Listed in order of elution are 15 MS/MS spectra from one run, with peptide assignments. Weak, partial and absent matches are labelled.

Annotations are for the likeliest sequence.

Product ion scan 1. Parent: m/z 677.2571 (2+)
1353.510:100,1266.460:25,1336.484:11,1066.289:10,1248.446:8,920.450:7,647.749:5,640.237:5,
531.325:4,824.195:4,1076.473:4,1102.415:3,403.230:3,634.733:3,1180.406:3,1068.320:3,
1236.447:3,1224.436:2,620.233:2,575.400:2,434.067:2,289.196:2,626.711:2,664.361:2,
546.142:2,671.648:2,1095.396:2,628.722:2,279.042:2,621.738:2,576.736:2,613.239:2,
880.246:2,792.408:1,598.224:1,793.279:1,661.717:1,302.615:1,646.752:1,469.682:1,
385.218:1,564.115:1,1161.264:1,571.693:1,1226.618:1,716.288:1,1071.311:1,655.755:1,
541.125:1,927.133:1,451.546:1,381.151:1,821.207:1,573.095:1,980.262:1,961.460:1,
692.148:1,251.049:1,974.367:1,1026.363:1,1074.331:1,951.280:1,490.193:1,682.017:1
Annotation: 403.23 -> y_3 +DLR, 531.33 -> y_4 +K, 920.45 -> y_7 +EEM, 1102.42 -> y_8 +E[+52.9115], 620.23 -> y_9++ +H, 434.07 -> b_3 +NHE[+52.9115], 692.15 -> b_5 +EE, 951.28 -> b_7 +MK, 385.22 -> y_3-H2O, 1353.51 -> precursor
First choice: NHEEEMKDLR plus an iron(III) ion in place of three protons (+52.911 Da), site not determined
Confidence: 40%

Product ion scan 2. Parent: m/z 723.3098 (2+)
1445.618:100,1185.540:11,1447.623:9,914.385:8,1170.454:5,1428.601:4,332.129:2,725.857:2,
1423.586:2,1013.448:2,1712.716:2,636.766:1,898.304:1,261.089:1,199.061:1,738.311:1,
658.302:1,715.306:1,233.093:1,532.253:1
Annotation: 914.39 -> y_8, 1013.45 -> y_9 +V, 1185.54 -> y_11 +AT, 261.09 -> b_2 +ME, 332.13 -> b_3 +A, 532.25 -> b_5 +TV, 1170.45 -> b_11, 233.09 -> a_2, 1445.62 -> precursor
First choice: MEATVTTANNDEK, carrying a sodium ion in place of a proton (+21.982 Da) at an undetermined site
Confidence: 40%

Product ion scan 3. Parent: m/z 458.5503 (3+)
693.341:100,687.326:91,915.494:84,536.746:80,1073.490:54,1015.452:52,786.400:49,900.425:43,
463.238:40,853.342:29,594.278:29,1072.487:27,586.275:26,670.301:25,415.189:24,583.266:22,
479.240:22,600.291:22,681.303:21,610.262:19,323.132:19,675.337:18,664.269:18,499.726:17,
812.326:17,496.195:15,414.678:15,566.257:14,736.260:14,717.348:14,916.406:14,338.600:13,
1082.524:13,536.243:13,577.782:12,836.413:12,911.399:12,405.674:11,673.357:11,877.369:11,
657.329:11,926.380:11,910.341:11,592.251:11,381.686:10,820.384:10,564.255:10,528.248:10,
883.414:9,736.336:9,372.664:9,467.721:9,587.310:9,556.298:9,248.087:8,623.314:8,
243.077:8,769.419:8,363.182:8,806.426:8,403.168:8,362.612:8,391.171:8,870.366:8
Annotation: 463.24 -> y_4, 600.29 -> y_5 +H, 786.40 -> y_7 +VS, 900.43 -> y_8 +N, 1015.45 -> y_9 +N[+0.9840], 1072.49 -> y_10 +G, 536.75 -> y_10++, 586.28 -> y_11++ +V, 687.33 -> b_7, 911.40 -> b_9 +SH, 583.27 -> y_5-NH3, 670.30 -> y_6-NH3, 883.41 -> y_8-NH3, 499.73 -> y_9-NH3++
First choice: AMVGN[+0.9840]NVSHAMNK
Confidence: 75%
Not ruled out: AMVGNN[+0.9840]VSHAMNK [25%]

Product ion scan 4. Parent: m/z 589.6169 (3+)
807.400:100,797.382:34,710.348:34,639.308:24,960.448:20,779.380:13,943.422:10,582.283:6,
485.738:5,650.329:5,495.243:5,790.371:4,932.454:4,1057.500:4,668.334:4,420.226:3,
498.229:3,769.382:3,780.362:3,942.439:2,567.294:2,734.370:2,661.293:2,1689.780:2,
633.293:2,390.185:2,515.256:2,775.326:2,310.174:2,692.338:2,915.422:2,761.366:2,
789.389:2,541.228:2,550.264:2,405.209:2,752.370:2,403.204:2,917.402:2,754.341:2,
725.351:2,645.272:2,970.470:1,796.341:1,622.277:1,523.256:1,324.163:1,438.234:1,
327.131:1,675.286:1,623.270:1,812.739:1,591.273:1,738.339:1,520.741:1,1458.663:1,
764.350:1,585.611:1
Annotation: 310.17 -> y_2 +YK, 438.23 -> y_3 +Q, 582.28 -> y_5 +SG, 639.31 -> y_6 +G, 710.35 -> y_7 +A, 807.40 -> y_8 +P, 970.47 -> y_9 +Y, 485.74 -> y_9++, 550.26 -> y_10++ +E, 420.23 -> b_3 +AK[+57.0215]Y, 567.29 -> b_4 +F, 668.33 -> b_5 +T, 797.38 -> b_6 +E, 960.45 -> b_7 +Y, 1057.50 -> b_8 +P, 622.28 -> y_6-NH3, 692.34 -> y_7-H2O, 789.39 -> y_8-H2O, 790.37 -> y_8-NH3, 403.20 -> b_3-NH3, 650.33 -> b_5-H2O, 779.38 -> b_6-H2O, 780.36 -> b_6-NH3, 390.19 -> b_6-H2O++, 942.44 -> b_7-H2O, 943.42 -> b_7-NH3, 520.74 -> b_8-NH3++, 932.45 -> a_7, 498.23 -> int(PAGSGQ), 541.23 -> int(YFTE)
First choice: AK[+57.0215]YFTEYPAGSGQYK
Confidence: 55%
Not ruled out: [+57.0215]-AKYFTEYPAGSGQYK [15%]

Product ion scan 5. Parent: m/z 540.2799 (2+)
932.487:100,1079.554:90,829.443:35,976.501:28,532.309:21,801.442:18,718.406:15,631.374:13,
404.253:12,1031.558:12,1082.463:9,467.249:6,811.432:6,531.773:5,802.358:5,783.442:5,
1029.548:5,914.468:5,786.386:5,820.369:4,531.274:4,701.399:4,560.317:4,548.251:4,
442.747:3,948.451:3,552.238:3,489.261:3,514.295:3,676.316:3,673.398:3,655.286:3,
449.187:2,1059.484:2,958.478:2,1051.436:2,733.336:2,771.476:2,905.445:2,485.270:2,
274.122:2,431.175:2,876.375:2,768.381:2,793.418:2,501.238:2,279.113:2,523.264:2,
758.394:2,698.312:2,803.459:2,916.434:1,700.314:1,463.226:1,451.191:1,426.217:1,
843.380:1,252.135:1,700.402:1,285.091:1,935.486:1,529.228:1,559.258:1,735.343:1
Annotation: 404.25 -> y_4, 532.31 -> y_5 +Q, 631.37 -> y_6 +V, 718.41 -> y_7 +S, 801.44 -> y_8 +T[-18.0106], 932.49 -> y_9 +M, 279.11 -> b_2 +FM, 449.19 -> b_4 +T[-18.0106]S, 548.25 -> b_5 +V, 676.32 -> b_6 +Q, 733.34 -> b_7 +G, 820.37 -> b_8 +S, 514.30 -> y_5-H2O, 700.40 -> y_7-H2O, 783.44 -> y_8-H2O, 914.47 -> y_9-H2O, 431.18 -> b_4-H2O, 802.36 -> b_8-H2O, 916.43 -> b_9-NH3, 531.27 -> precursor-H2O++, 531.77 -> precursor-NH3++, 1079.55 -> precursor
First choice: FMT[-18.0106]SVQGSIK
Confidence: 85%

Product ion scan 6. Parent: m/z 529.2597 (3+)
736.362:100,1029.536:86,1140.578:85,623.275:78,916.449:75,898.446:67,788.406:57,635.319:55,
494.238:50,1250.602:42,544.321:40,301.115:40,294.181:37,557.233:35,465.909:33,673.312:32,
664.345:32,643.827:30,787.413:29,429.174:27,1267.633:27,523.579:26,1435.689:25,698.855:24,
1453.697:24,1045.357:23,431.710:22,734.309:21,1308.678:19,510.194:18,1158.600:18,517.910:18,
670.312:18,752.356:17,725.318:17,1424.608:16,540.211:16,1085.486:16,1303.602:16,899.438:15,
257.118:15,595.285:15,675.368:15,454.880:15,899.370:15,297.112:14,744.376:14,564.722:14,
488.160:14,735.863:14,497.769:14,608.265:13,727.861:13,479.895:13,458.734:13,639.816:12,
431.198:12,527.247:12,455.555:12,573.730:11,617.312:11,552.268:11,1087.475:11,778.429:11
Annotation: 294.18 -> y_2 +FK, 544.32 -> y_4 +HI, 787.41 -> y_6 +NE, 916.45 -> y_7 +E, 458.73 -> y_7++, 1029.54 -> y_8 +I, 735.86 -> y_12++, 301.12 -> b_3 +N[+0.9840]GQ, 429.17 -> b_4 +Q, 557.23 -> b_5 +Q, 670.31 -> b_6 +I, 898.45 -> y_7-H2O, 899.44 -> y_7-NH3, 1140.58 -> y_9-NH3, 1267.63 -> y_10-H2O, 698.86 -> y_11-NH3++, 1453.70 -> y_12-NH3, 540.21 -> b_5-NH3, 523.58 -> precursor-NH3+++, 494.24 -> int(NEHI), 510.19 -> int(ENEH)
First choice: N[+0.9840]GQQQIENEHIFK
Confidence: 70%
Not ruled out: NGQ[+0.9840]QQIENEHIFK [20%]

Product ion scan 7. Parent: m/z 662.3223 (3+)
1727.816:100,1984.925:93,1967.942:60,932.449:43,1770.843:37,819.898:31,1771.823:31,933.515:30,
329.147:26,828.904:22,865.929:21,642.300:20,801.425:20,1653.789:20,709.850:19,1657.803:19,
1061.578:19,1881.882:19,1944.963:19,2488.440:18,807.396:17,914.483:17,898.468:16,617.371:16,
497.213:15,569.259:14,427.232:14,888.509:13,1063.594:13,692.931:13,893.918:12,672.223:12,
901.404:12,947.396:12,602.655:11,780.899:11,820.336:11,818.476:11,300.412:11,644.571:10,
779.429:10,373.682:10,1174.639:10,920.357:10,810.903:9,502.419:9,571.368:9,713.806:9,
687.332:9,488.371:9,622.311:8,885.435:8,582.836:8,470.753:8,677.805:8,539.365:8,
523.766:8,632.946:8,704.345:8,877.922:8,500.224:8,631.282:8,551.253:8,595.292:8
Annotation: 779.43 -> y_6, 932.45 -> y_7 +E[+23.9581], 828.90 -> y_15++, 1771.82 -> y_16 +D, 329.15 -> b_3 +NVD, 819.90 -> y_15-H2O++, 877.92 -> y_16-NH3++, 551.25 -> b_6-NH3, 807.40 -> b_9-H2O
First choice: NVDPAAGTVDIEYQLVEK, carrying an aluminium ion in place of three protons (+23.958 Da) at an undetermined site
Confidence: 40%

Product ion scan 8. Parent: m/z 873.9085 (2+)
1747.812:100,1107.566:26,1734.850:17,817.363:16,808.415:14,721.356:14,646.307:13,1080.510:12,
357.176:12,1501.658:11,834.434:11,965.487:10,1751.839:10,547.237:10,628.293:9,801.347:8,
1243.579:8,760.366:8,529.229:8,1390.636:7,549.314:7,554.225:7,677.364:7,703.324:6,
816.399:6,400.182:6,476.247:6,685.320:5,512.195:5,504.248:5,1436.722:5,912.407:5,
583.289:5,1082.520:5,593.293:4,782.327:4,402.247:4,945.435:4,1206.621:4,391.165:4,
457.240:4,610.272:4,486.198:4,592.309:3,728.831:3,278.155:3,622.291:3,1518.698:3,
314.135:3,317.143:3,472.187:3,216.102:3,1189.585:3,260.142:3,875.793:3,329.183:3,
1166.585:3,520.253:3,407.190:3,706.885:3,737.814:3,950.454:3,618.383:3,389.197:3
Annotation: 278.16 -> y_2 +MK, 407.19 -> y_3 +E, 592.31 -> y_4 +K[+57.0215], 721.36 -> y_5 +E, 834.43 -> y_6 +I, 965.49 -> y_7 +M, 1080.51 -> y_8 +D, 1243.58 -> y_9 +Y, 622.29 -> y_9++, 1390.64 -> y_10 +F, 1518.70 -> y_11 +Q, 817.36 -> y_12++ +D, 357.18 -> b_3 +IDQ, 504.25 -> b_4 +F, 782.33 -> b_6 +YD, 260.14 -> y_2-H2O, 1501.66 -> y_11-NH3, 329.18 -> a_3, 476.25 -> a_4, 554.23 -> int(DQFY)
First choice: IDQFYDMIEK[+57.0215]EMK
Confidence: 75%

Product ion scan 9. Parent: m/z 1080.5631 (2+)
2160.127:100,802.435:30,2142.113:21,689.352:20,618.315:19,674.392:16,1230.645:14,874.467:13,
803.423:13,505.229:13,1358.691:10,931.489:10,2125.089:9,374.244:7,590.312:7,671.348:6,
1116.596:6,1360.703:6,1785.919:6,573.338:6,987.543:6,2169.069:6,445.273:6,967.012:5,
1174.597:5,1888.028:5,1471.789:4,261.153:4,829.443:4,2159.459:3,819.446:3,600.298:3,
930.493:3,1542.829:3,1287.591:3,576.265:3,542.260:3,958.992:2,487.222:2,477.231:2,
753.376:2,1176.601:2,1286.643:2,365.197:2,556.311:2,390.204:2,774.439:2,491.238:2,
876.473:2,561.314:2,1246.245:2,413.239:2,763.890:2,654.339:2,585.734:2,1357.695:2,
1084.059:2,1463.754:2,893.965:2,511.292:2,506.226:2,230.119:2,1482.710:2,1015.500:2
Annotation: 261.15 -> y_2 +NK, 374.24 -> y_3 +I, 445.27 -> y_4 +A, 573.34 -> y_5 +Q, 674.39 -> y_6 +T, 803.42 -> y_7 +E, 874.47 -> y_8 +A, 987.54 -> y_9 +I, 1116.60 -> y_10 +E, 1230.65 -> y_11 +N, 1358.69 -> y_12 +Q, 1471.79 -> y_13 +L, 1542.83 -> y_14 +A, 505.23 -> b_4, 618.32 -> b_5 +I, 689.35 -> b_6 +A, 802.44 -> b_7 +L, 930.49 -> b_8 +Q, 1286.64 -> b_11 +NEI, 1357.70 -> b_12 +A, 556.31 -> y_5-NH3, 819.45 -> y_15-H2O++, 487.22 -> b_4-H2O, 600.30 -> b_5-H2O, 671.35 -> b_6-H2O, 774.44 -> a_7, 2160.13 -> precursor, 390.20 -> int(FEI)
First choice: EVFEIALQNEIAETQAINK
Confidence: 75%

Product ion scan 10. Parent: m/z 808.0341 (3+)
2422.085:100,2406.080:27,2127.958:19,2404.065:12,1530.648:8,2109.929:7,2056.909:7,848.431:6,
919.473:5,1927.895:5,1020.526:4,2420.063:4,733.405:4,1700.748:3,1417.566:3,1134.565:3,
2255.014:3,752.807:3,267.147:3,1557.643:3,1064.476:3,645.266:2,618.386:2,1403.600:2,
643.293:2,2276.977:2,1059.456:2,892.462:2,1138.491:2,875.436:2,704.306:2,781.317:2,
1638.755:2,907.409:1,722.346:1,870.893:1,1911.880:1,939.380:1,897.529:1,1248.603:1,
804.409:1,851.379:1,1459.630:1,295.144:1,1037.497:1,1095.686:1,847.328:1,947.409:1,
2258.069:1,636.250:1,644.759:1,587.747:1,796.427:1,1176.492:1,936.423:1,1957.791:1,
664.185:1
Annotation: 618.39 -> y_6, 733.41 -> y_7 +D, 848.43 -> y_8 +D, 919.47 -> y_9 +A, 1020.53 -> y_10 +T, 1134.57 -> y_11 +N, 1248.60 -> y_12 +N, 2056.91 -> y_19, 2127.96 -> y_20 +A, 1064.48 -> y_20++, 295.14 -> b_2 +FF, 1059.46 -> b_9, 2109.93 -> y_20-H2O, 1957.79 -> b_18-NH3, 267.15 -> a_2, 2422.09 -> precursor
First choice: FFAEDLGILDNNTADDAVTTVK with an iron(III) ion in place of three protons (+52.911 Da); the site is not settled
Confidence: 40%

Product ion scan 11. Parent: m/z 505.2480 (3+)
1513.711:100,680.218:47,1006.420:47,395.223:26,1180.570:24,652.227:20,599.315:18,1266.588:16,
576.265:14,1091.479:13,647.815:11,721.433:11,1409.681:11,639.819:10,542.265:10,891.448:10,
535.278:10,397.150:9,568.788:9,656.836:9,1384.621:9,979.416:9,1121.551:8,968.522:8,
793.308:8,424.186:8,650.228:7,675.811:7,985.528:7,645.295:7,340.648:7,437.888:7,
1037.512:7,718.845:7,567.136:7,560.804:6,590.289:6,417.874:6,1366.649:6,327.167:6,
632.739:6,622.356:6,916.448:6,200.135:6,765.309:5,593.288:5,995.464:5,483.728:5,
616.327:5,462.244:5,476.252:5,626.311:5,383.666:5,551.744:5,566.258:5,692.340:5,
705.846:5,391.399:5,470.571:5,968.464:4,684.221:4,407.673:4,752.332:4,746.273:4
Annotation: 395.22 -> y_3 +FTK, 622.36 -> y_5 +NI, 721.43 -> y_6 +V, 599.32 -> y_10++, 567.14 -> b_5, 680.22 -> b_6 +L, 793.31 -> b_7 +L, 1006.42 -> b_9 +VN, 1266.59 -> b_11 +IF, 647.82 -> y_11-NH3++, 1409.68 -> y_12-NH3, 652.23 -> a_6, 765.31 -> a_7, 476.25 -> int(NIFT)
First choice: SDNPDLLVNIFTK + a potassium ion in place of a proton (+37.956 Da) (site open)
Confidence: 90%

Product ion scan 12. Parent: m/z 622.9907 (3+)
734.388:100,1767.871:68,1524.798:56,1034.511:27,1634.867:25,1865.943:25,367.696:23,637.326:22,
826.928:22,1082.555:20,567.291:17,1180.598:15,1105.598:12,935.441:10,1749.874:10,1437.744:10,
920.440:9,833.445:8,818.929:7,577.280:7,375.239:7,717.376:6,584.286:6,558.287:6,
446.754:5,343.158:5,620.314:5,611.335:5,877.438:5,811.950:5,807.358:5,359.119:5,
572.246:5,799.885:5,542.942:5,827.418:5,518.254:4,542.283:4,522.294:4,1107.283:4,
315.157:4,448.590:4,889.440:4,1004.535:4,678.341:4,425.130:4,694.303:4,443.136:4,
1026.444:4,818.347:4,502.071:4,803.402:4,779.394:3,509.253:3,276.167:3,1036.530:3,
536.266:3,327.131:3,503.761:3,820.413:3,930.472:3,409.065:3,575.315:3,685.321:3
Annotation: 276.17 -> y_2 +TR, 375.24 -> y_3 +V, 522.29 -> y_4 +F, 637.33 -> y_5 +D, 734.39 -> y_6 +P, 367.70 -> y_6++, 833.45 -> y_7 +V, 1437.74 -> y_12, 1524.80 -> y_13 +S, 826.93 -> y_14++ +Q, 1767.87 -> y_15 +D, 343.16 -> b_3 +VDQ, 694.30 -> b_6 +SE[+21.9819]L, 1034.51 -> b_9 +ILN, 620.31 -> y_5-NH3, 930.47 -> y_8-NH3, 1634.87 -> y_14-H2O, 1749.87 -> y_15-H2O
First choice: VDQSELILNVPDFVTR with a sodium ion in place of a proton (+21.982 Da) (unlocalised)
Confidence: 90%

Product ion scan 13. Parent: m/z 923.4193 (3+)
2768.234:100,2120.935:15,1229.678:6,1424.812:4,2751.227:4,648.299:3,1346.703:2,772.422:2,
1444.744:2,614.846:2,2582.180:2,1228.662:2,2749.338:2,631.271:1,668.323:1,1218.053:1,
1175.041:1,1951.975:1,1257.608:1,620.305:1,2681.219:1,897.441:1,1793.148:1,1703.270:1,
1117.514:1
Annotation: 897.44 -> y_8, 1257.61 -> y_12, 2120.94 -> y_20, 1117.51 -> y_21++ +L, 1218.05 -> y_23++ +SN, 2582.18 -> y_24 +F, 648.30 -> b_6, 620.31 -> y_12-H2O++, 631.27 -> b_6-NH3, 2768.23 -> precursor
First choice: DAFSNLPADDNSLISSSVSGSWVFSK and a potassium ion in place of a proton (+37.956 Da), position not fixed by the fragments
Confidence: 40%

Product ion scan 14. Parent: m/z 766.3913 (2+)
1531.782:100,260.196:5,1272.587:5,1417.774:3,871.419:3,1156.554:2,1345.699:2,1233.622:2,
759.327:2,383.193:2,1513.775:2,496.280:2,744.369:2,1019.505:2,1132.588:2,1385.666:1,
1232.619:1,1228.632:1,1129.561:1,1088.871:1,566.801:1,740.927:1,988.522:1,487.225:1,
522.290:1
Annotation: 260.20 -> y_2 +LK, 871.42 -> y_7, 1232.62 -> y_10 +TLF, 1345.70 -> y_11 +L, 988.52 -> b_9, 1272.59 -> b_11 +FD[+21.9819], 1385.67 -> b_12 +L, 383.19 -> b_4-H2O, 496.28 -> b_5-H2O, 1233.62 -> y_10 isotope
First choice: DALTLFQQAFDLK plus a sodium ion in place of a proton (+21.982 Da), site not determined
Confidence: 90%

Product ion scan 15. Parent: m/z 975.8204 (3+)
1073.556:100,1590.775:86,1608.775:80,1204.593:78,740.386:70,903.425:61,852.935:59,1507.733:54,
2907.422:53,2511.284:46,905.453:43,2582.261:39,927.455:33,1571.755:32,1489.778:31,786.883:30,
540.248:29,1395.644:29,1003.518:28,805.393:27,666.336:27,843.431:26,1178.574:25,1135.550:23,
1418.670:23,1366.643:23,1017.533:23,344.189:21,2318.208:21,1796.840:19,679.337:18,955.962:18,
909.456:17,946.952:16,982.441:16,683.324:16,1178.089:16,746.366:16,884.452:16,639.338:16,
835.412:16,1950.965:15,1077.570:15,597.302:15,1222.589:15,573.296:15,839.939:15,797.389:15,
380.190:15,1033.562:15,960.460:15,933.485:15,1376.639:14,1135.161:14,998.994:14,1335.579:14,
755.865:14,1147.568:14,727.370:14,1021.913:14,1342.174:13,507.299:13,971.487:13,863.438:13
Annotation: 639.34 -> y_5, 740.39 -> y_6 +T, 1073.56 -> y_9 +GLY, 1204.59 -> y_10 +M, 863.44 -> y_15++, 2582.26 -> y_24, 1342.17 -> y_25++ +T, 573.30 -> b_6, 1507.73 -> b_15, 1608.78 -> b_16 +T, 683.32 -> b_7-H2O, 884.45 -> b_9-NH3, 1376.64 -> b_14-H2O, 1590.78 -> b_16-H2O
First choice: ELTAGTQSIEGLGDITIMGLYTVYETK, carrying a sodium ion in place of a proton (+21.982 Da) at an undetermined site
Confidence: 40%

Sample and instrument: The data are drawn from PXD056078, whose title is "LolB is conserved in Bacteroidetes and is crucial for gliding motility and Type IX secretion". Derived from Flavobacterium johnsoniae. For digestion, trypsin was used. The peptides were measured on timsTOF Pro.